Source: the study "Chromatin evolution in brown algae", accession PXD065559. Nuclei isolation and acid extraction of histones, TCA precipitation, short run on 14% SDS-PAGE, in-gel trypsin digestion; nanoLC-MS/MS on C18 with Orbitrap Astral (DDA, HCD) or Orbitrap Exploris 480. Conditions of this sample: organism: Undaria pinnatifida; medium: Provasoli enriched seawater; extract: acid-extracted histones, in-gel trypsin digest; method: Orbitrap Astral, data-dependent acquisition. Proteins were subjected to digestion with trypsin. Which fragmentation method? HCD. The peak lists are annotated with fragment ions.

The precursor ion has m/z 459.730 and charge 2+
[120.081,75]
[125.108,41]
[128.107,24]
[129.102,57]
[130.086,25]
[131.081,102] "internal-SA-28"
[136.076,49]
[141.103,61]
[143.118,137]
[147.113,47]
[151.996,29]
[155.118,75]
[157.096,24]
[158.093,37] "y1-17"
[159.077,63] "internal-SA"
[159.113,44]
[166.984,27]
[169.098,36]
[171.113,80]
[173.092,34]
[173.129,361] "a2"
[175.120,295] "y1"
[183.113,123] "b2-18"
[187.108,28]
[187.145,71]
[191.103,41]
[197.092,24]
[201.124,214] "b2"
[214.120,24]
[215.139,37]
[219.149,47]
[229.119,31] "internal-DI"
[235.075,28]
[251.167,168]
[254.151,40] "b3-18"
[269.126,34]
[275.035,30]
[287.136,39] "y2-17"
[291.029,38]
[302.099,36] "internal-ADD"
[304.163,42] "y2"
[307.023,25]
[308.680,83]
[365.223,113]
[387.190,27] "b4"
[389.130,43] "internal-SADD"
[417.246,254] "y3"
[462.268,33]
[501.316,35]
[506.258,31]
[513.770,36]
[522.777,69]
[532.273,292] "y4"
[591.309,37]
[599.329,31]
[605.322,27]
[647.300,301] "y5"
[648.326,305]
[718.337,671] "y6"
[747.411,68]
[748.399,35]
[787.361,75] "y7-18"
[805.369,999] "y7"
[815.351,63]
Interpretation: LSADDIER
ID confidence: 0.99
Could also be: none
Molecular formula: C37H63N11O16; Bonds covered: 7 of 7; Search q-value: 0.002; Protein match: Heat shock protein 70 (B6VD12)